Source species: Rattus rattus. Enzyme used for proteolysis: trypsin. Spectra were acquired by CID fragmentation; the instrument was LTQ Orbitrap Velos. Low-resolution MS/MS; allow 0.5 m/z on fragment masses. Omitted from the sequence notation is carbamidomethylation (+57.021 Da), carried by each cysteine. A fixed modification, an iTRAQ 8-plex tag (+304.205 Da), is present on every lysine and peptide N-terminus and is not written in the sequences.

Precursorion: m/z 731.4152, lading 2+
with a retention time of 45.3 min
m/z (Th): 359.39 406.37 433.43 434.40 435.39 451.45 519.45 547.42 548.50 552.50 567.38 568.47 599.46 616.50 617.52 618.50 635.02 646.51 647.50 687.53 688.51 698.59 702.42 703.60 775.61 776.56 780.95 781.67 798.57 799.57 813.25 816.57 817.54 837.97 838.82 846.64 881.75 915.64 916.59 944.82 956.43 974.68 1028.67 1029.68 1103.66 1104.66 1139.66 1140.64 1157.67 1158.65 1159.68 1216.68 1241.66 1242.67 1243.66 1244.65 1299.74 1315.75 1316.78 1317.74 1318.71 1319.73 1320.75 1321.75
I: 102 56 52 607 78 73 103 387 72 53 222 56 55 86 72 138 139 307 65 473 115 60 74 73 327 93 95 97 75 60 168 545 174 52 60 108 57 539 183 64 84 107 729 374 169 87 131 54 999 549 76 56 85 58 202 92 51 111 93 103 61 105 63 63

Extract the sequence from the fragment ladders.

The precursor appears at m/z 731.4152 with charge 2+; its neutral mass is 1460.816 Da.

y fragments, read from the C-terminus, starting with one water and one proton (19.018):
y? 359.39: +340.37 = an unassigned stretch
y? 616.50: +257.11 = possibly A + W, or C(+57.02) + P, or E + Q, or R + T
y? 687.53: +71.03 = A
y? 816.57: +129.04 = E
y? 915.64: +99.07 = V
y? 1028.67: +113.03 = L/I
The last y ion falls 433.15 short of MH+, which corresponds to E with the terminal +304.21

b series, N-terminal end first, starting from the mass of a proton (1.007):
b1 434.40: +433.39 = E with the terminal +304.21
b2 547.42: +113.02 = L/I
b3 646.51: +99.09 = V
b4 775.61: +129.10 = E
b5 846.64: +71.03 = A
b6 974.68: +128.04 = Q
b7 1103.66: +128.98 = E
b8 1216.68: +113.02 = L/I
Subtracting water and the last b ion from MH+: 227.13 = possibly A + R, or L/I + N, or Q + V

So far the sequence reads ELVEAQEL[gap 227.13], with masses in place of the unread parts. Leu and Ile weigh the same, so both are written L.

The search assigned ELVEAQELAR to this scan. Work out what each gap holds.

227.13: AR, 227.138 by calculation
Its calculated mass is 1460.814 Da, and the precursor gives 1460.816.

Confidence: 99%
Fragment assignments:
359.39: y3+
616.50: y5+
687.53: y6+
816.57: y7+
915.64: y8+
1028.67: y9+
434.40: b1+
547.42: b2+
646.51: b3+
775.61: b4+
846.64: b5+
974.68: b6+
1103.66: b7+
1216.68: b8+
599.46: y5-NH3+
798.57: y7-H2O+
406.37: a1+
519.45: a2+
618.50: a3+
435.39: b1+ iso1
548.50: b2+ iso1
647.50: b3+ iso1
688.51: y6+ iso1
776.56: b4+ iso1
817.54: y7+ iso1
916.59: y8+ iso1
1029.68: y9+ iso1
1104.66: b7+ iso1